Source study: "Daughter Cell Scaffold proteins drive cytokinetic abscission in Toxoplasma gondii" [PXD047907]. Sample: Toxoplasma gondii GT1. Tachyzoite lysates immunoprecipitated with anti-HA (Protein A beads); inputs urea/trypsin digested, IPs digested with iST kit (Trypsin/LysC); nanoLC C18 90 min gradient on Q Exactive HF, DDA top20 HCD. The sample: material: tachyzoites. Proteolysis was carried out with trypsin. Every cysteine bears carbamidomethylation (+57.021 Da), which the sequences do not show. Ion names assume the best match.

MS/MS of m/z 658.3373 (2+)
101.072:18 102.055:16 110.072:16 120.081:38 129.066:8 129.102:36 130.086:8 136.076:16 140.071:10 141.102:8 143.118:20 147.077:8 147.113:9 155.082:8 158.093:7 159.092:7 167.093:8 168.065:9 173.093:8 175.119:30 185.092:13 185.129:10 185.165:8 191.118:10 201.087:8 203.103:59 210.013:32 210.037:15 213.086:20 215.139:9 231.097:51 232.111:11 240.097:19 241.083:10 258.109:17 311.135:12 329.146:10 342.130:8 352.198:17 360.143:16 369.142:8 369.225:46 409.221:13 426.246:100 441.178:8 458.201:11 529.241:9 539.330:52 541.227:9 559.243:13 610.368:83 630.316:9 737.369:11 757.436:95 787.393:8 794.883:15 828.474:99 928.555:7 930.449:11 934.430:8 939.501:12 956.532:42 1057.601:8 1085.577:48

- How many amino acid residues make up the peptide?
  Number of residues: 12.

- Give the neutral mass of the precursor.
  Take the m/z, subtract 1.00728, multiply what remains by 2, and you get 1314.660 Da.

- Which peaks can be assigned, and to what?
  175.119: y1
369.225: y3
426.246: y4
539.330: y5
610.368: y6
757.436: y7
828.474: y8
956.532: y9
1085.577: y10
231.097: b2
360.143: b3
158.093: y1-NH3
352.198: y3-NH3
409.221: y4-NH3
939.501: y9-NH3
213.086: b2-H2O
342.130: b3-H2O
541.227: b5-H2O
203.103: a2
155.082: int GP
185.129: int AL
240.097: int EQ-H2O
258.109: int EQ
311.135: int EQA-H2O
329.146: int EQA
101.072: imm. Q
102.055: imm. E
120.081: imm. F

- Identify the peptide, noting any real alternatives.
  TEEQAFALGPPR (prob. 99%)

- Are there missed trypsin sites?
  None present.

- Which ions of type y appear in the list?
  y1, y3, y4, y5, y6, y7, y8, y9 and y10.

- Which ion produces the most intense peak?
  The peak at m/z 426.246 is y4: the last 4 residues (GPPR), charge 1+.

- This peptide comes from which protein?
  Mitochondrial association factor 1 form b1 (MAF1b1, A0A140H546), residues 62 to 73 (other genes whose proteins hold it: 2).